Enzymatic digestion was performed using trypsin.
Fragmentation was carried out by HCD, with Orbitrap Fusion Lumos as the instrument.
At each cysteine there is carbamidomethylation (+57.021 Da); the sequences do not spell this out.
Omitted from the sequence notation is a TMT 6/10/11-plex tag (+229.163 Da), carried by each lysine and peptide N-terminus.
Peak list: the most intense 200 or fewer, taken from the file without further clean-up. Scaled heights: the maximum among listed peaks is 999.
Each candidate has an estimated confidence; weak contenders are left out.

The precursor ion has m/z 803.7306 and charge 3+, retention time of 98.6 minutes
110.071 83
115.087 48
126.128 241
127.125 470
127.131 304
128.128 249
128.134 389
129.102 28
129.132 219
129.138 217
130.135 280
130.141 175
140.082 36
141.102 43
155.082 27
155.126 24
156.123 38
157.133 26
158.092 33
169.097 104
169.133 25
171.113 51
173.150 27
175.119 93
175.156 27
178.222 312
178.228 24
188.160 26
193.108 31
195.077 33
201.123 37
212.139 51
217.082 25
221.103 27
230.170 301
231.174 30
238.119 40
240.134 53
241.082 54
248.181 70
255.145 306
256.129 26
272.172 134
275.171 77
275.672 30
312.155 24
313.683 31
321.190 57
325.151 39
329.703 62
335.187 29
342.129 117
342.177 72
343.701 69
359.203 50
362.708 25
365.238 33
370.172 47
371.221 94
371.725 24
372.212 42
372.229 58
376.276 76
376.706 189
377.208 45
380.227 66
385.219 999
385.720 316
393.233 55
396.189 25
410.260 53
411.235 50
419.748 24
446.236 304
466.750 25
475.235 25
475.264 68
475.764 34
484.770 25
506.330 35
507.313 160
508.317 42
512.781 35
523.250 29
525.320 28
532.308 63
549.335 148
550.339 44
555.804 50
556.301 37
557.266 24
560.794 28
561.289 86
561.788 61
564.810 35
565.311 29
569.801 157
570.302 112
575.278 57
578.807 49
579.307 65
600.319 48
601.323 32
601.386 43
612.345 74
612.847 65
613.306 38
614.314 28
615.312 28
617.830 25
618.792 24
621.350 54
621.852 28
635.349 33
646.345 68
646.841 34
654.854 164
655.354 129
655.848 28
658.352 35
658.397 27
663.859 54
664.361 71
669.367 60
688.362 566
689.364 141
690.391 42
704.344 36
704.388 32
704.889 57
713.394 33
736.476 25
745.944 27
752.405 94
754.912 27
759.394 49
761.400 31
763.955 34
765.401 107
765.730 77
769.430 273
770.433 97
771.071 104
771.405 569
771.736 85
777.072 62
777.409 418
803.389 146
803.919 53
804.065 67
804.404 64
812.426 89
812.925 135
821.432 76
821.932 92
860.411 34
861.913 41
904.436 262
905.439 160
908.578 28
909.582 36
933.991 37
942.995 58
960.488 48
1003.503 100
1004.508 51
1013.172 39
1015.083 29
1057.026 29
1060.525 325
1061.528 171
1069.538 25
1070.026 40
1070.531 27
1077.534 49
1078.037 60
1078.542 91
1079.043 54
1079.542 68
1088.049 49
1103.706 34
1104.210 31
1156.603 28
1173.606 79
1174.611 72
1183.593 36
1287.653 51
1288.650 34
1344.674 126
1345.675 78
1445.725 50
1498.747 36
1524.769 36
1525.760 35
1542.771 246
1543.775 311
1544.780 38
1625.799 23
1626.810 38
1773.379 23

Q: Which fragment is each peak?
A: imm H (110.071), reporter (126.128), reporter (127.125), reporter (127.131), reporter (128.128), reporter (128.134), reporter (129.132), reporter (129.138), reporter (130.135), reporter (130.141), y1-NH3 (158.092), int LG (171.113), y1 (175.119), int VT (201.123), int TD (217.082), intact tag (230.170), intact tag 13C (231.174), int PTG-H2O (238.119), y2-NH3 (255.145), int PTG (256.129), y2 (272.172), b2++ (275.171), b2++ 13C (275.672), b3-NH3++ (335.187), y3-NH3 (342.177), b3++ (343.701), y3 (359.203), a1 (365.238), int PTGN (370.172), b4-H3PO4++ (385.219), b4-H3PO4++ 13C (385.720), b1 (393.233), y4 (446.236), b7-H3PO4++ (512.781), b2-NH3 (532.308), b2 (549.335), b2 13C (550.339), y5-H2O (557.266), b8-H3PO4++ (569.801), b8-H3PO4++ 13C (570.302), y5 (575.278), b8++ (618.792), b10-H3PO4++ (654.854), b10-H3PO4++ 13C (655.354), a3 (658.397), b3-NH3 (669.367), y6 (688.362), y6 13C (689.364), b11-H3PO4++ (704.388), b12-H3PO4++ (754.912), b4-H3PO4 (769.430), b4-H3PO4 13C (770.433), parent-H3PO4+++ (771.071), b13-H3PO4++ (812.426), b13-H3PO4++ 13C (812.925), y8 (904.436), y8 13C (905.439), y9 (1003.503), y9 13C (1004.508), y10 (1060.525), y10 13C (1061.528), y11 (1173.606), y11 13C (1174.611), y12 (1287.653), y12 13C (1288.650), y13 (1344.674), y13 13C (1345.675), y14 (1445.725), y15-H2O (1524.769), y15-H2O 13C (1525.760), y15 (1542.771), y15 13C (1543.775), y15 13C2 (1544.780), y16-H3PO4 (1625.799), y16-H3PO4 13C (1626.810)

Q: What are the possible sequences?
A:
1. YRHT(ph)PTGNLGVTDLESSPR, confident

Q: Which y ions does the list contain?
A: y1, y2, y3, y4, y5, y6, y8, y9, y10, y11, y12, y13, y14 and y15.